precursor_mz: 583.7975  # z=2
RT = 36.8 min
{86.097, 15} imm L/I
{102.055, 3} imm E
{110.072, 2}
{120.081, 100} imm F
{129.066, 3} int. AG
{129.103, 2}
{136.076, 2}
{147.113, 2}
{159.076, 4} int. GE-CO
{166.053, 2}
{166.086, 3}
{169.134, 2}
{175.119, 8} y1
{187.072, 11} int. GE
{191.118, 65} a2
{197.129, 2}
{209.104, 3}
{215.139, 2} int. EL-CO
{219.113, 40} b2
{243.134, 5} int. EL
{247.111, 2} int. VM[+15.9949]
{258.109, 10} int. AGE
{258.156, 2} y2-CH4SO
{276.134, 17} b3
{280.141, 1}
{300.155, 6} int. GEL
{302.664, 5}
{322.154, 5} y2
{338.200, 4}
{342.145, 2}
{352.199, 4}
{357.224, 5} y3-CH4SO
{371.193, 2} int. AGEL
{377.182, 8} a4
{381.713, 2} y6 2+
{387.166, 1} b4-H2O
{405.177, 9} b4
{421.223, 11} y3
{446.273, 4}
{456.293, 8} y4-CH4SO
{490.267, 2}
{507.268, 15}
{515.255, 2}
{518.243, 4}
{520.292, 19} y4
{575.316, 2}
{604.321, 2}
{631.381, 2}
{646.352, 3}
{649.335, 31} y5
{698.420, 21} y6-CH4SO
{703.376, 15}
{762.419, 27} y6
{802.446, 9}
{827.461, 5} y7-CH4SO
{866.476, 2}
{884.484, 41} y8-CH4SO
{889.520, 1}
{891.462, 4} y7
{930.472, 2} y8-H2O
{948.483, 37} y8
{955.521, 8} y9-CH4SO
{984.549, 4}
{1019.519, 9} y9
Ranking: {"FAGELEVVM[+15.9949]R": "very strong, 99%"}
Mods: oxidation on M9
Chemical formula: C51H83N13O16S
Monoisotopic mass: 1165.5801 Da
Precursor error: +0.3 ppm
Explained intensity: 84%
Bonds covered: 9 of 9
Precursor neutral mass: 1165.580 Da
Residues the ladder does not order: none
Likely also present: AHALNPVVM[+15.9949]VGAEGLTR [z=3] - b2 (209.10) | b3 (280.14) | y4 (446.27) | b5 (507.27) | y5 (575.32) | b6 (604.32) | y6 (646.35) | y7 (703.38) | y8 (802.45)

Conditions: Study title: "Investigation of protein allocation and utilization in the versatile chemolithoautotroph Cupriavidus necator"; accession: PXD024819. Organism of origin: Cupriavidus necator H16. Conditions of this sample: strain: H16 (DSM 428); genome: GCA_000009285.2; material: whole cells; setting: chemostat steady state; medium: minimal medium, ammonium limitation (fructose carbon source); dilution rate: 0.25 per hour. Cleaved with trypsin. Instrument used: Q Exactive HF. Fragmentation used: HCD.